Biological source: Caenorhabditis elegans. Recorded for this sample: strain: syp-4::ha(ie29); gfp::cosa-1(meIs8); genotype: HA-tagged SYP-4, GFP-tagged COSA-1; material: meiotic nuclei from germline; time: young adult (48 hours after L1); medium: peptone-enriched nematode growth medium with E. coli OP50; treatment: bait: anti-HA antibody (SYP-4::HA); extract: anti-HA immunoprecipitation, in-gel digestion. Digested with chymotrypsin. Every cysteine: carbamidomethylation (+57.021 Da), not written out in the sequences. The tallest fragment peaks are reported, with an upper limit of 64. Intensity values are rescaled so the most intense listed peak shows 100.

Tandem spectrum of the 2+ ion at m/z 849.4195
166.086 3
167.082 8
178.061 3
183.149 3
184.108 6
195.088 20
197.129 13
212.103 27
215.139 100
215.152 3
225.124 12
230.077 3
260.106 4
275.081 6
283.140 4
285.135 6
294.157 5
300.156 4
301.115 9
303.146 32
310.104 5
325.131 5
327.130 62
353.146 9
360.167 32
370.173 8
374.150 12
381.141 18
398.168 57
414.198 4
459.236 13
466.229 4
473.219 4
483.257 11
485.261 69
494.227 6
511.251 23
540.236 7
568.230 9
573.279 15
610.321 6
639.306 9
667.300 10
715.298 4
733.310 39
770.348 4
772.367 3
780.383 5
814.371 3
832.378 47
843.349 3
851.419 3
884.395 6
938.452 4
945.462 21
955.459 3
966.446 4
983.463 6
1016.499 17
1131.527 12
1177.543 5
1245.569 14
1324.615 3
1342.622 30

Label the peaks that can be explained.
215.139 a2+, 327.130 PND internal, 398.168 PNDA internal, 832.378 y7+, 733.310 y6+, 360.167 y3+, 303.146 y2+, 1342.622 y12+, 212.103 PN internal, 511.251 PNDAI internal, 945.462 y8+, 195.088 GH internal, 1016.499 y9+, 573.279 y5+, 1245.569 y11+, 459.236 y4+, 1131.527 y10+, 374.150 VCN internal, 225.124 b2-H2O+, 301.115 NDA internal, 610.321 PNDAIV internal, 285.135 y2-H2O+, 275.081 CN internal, 184.108 PN-CO internal, 294.157 VGH internal, 473.219 VCNV internal, 300.156 DAI internal, 260.106 VC internal, 414.198 NDAI internal, 230.077 ND internal, 1324.615 y12-H2O+, 166.086 y1+

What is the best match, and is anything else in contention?
1) ELLPNDAIVCNVGHF (99%)

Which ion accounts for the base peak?
What appears at m/z 215.139 is a2+, namely the first 2 residues (EL), charge 1+, minus CO.